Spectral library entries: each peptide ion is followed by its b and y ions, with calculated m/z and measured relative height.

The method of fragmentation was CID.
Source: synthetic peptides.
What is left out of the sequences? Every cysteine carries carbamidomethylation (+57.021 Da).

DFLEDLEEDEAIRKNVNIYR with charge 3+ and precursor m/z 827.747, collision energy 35
226.137;1 <y3^2>
263.103;6 <b2>
283.158;1 <y4^2>
338.182;1 <y2>
376.187;4 <b3>
451.266;1 <y3>
505.229;3 <b4>
531.812;7 <y8^2>
565.309;2 <y4>
588.354;4 <y9^2>
620.256;4 <b5>
623.873;5 <y10^2>
664.378;3 <y5>
688.394;24 <y11^2>
733.340;4 <b6>
745.907;10 <y12^2>
778.421;6 <y6>
788.362;2 <b13^2>
810.429;29 <y13^2>
852.410;1 <b14^2>
862.383;4 <b7>
874.950;25 <y14^2>
906.516;3 <y7>
909.431;2 <b15^2>
931.492;40 <y15^2>
958.965;3 <b16^2>
989.005;86 <y16^2>
991.425;3 <b8>
1015.987;1 <b17^2>
1053.527;100 <y17^2>
1062.617;1 <y8>
1072.529;1 <b18^2>
1106.452;3 <b9>
1110.069;51 <y18^2>
1154.061;1 <b19^2>
1175.701;1 <y9>
1183.603;1 <y19^2>
1235.495;1 <b10>
1246.738;1 <y10>
1306.532;1 <b11>
1375.781;1 <y11>
1419.616;1 <b12>
1490.807;1 <y12>
1575.717;1 <b13>
1619.850;1 <y13>

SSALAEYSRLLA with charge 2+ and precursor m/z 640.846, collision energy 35
203.139;4 <y2>
246.108;1 <b3>
316.223;2 <y3>
359.193;2 <b4>
426.235;1 <y7^2>
430.230;3 <b5>
472.324;4 <y4>
483.238;15 <b9^2>
518.295;4 <y9^2>
539.780;49 <b10^2>
553.814;2 <y10^2>
559.272;8 <b6>
559.356;8 <y5>
596.322;100 <b11^2>
722.336;8 <b7>
722.420;8 <y6>
809.368;2 <b8>
851.462;5 <y7>
922.499;5 <y8>
965.469;12 <b9>
1035.583;8 <y9>
1078.553;42 <b10>
1106.620;1 <y10>
1191.637;1 <b11>

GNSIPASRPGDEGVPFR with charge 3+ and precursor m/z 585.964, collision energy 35
172.072;1 <b2>
175.119;1 <y1>
210.124;1 <y3^2>
259.104;1 <b3>
288.169;1 <y5^2>
322.187;1 <y2>
352.690;1 <y6^2>
372.188;6 <b4>
392.209;1 <b8^2>
410.203;1 <y7^2>
419.240;1 <y3>
438.714;1 <y8^2>
469.241;1 <b5>
469.246;1 <b10^2>
487.241;1 <y9^2>
518.309;1 <y4>
526.760;1 <b11^2>
540.278;1 <b6>
575.330;1 <y5>
608.807;1 <y11^2>
619.792;1 <b13^2>
627.310;1 <b7>
644.326;1 <y12^2>
669.326;1 <b14^2>
692.852;100 <y13^2>
704.373;1 <y6>
783.411;1 <b8>
791.386;1 <b16^2>
792.910;3 <y15^2>
819.400;1 <y7>
973.474;1 <y9>
1052.512;1 <b11>
1337.644;1 <b14>

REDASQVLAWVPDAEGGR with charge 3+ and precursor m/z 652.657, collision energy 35
201.093;1 <b3^2>
232.140;1 <y2>
245.124;1 <y5^2>
280.127;1 <b5^2>
286.151;2 <b2>
289.162;1 <y3>
344.156;1 <b6^2>
351.164;12 <y7^2>
393.691;4 <b7^2>
400.698;5 <y8^2>
401.178;5 <b3>
418.204;1 <y4>
450.233;9 <b8^2>
472.215;1 <b4>
485.751;16 <b9^2>
489.242;3 <y5>
493.738;4 <y9^2>
529.257;4 <y10^2>
559.247;1 <b5>
578.791;50 <b10^2>
585.799;3 <y11^2>
604.269;2 <y6>
628.325;88 <b11^2>
635.333;7 <y12^2>
676.852;1 <b12^2>
687.306;2 <b6>
699.362;1 <y13^2>
701.321;100 <y7>
769.884;3 <b14^2>
778.397;1 <y15^2>
786.374;5 <b7>
800.390;16 <y8>
835.910;2 <y16^2>
862.916;1 <b16^2>
891.426;1 <b17^2>
899.458;5 <b8>
900.432;2 <y17^2>
970.495;9 <b9>
986.469;15 <y9>
1057.506;2 <y10>
1156.575;3 <b10>
1170.590;1 <y11>
1255.643;5 <b11>

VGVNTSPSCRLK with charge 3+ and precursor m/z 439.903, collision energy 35
147.113;1 <y1>
157.097;3 <b2>
256.166;2 <b3>
260.197;1 <y2>
288.668;1 <y4^2>
332.184;1 <y5^2>
370.208;1 <b4>
380.710;4 <y6^2>
416.298;1 <y3>
424.226;4 <y7^2>
471.256;1 <b5>
474.750;6 <y8^2>
529.756;1 <b10^2>
531.772;29 <y9^2>
558.288;1 <b6>
576.329;1 <y4>
581.306;46 <y10^2>
586.298;1 <b11^2>
609.817;100 <y11^2>
655.341;1 <b7>
663.361;1 <y5>
742.373;1 <b8>
760.413;2 <y6>
847.445;1 <y7>
902.404;1 <b9>
948.493;1 <y8>

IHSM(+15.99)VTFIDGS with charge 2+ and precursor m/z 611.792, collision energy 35
251.150;4 <b2>
278.098;13 <y3>
338.182;1 <b3>
343.171;1 <b6^2>
391.182;14 <y4>
416.705;9 <b7^2>
473.247;33 <b8^2>
485.218;4 <b4>
530.760;37 <b9^2>
538.251;26 <y5>
555.250;10 <y10^2>
559.271;65 <b10^2>
584.286;53 <b5>
639.298;22 <y6>
685.334;37 <b6>
738.367;3 <y7>
832.402;68 <b7>
885.402;1 <y8>
945.486;100 <b8>
972.434;3 <y9>
1060.513;26 <b9>
1109.493;1 <y10>
1117.535;2 <b10>

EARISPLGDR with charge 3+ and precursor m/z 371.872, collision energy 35
145.577;1 <y2^2>
174.087;1 <y3^2>
175.119;2 <y1>
179.098;1 <b3^2>
201.087;1 <b2>
235.640;1 <b4^2>
279.156;97 <y5^2>
290.146;4 <y2>
322.672;5 <y6^2>
327.682;4 <b6^2>
347.167;100 <y3>
357.188;1 <b3>
379.214;1 <y7^2>
384.224;10 <b7^2>
412.735;1 <b8^2>
457.264;1 <y8^2>
460.251;16 <y4>
470.248;1 <b9^2>
470.272;1 <b4>
492.783;1 <y9^2>
557.304;24 <y5>
644.336;1 <y6>
654.357;1 <b6>
767.441;1 <b7>
824.462;1 <b8>

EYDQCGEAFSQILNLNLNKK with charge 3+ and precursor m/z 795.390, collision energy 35
275.208;4 <y2>
293.113;1 <b2>
365.235;1 <y6^2>
389.251;1 <y3>
408.140;1 <b3>
422.256;4 <y7^2>
478.798;3 <y8^2>
502.335;1 <y4>
535.340;7 <y9^2>
536.199;2 <b4>
599.369;3 <y10^2>
616.378;2 <y5>
642.885;10 <y11^2>
696.229;2 <b5>
716.420;18 <y12^2>
729.462;1 <y6>
751.938;47 <y13^2>
753.251;8 <b6>
816.459;12 <y14^2>
843.505;1 <y7>
844.970;100 <y15^2>
882.293;1 <b7>
924.985;94 <y16^2>
953.331;1 <b8>
956.589;1 <y8>
989.015;11 <y17^2>
1046.528;29 <y18^2>
1069.673;1 <y9>
1100.399;1 <b9>
1119.528;1 <b19^2>
1187.431;1 <b10>
1197.731;1 <y10>
1284.763;1 <y11>
1315.490;1 <b11>

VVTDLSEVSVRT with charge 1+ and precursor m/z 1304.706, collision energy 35
375.235;1 <y3>
415.219;1 <b4>
462.267;1 <y4>
528.303;1 <b5>
561.336;11 <y5>
615.335;1 <b6>
690.378;2 <y6>
744.377;4 <b7>
777.410;2 <y7>
843.446;3 <b8>
890.494;100 <y8>
930.478;1 <b9>
1005.521;5 <y9>
1029.546;1 <b10>
1106.569;1 <y10>
1185.647;25 <b11>
1205.637;2 <y11>